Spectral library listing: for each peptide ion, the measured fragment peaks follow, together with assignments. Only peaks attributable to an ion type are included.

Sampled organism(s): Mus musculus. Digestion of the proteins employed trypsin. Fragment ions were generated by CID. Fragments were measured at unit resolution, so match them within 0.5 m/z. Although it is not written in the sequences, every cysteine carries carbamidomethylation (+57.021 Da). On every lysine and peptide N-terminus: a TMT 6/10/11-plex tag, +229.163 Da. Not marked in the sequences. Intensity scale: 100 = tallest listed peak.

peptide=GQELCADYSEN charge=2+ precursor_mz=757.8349
244.16:5 [y2-H2O],262.12:8 [y2],349.09:24 [y3],415.24:5 [b2],512.22:19 [y4]
544.38:8 [b3],627.25:35 [y5],657.33:36 [b4],698.22:17 [y6],748.69:37 [p-H2O^2]
817.28:22 [b5],858.12:25 [y7],888.31:34 [b6],971.25:10 [y8],1003.28:39 [b7]
1004.32:5 [b7 13C],1100.30:5 [y9],1166.46:100 [b8],1253.59:23 [b9],1382.41:9 [b10]
Match confidence: confident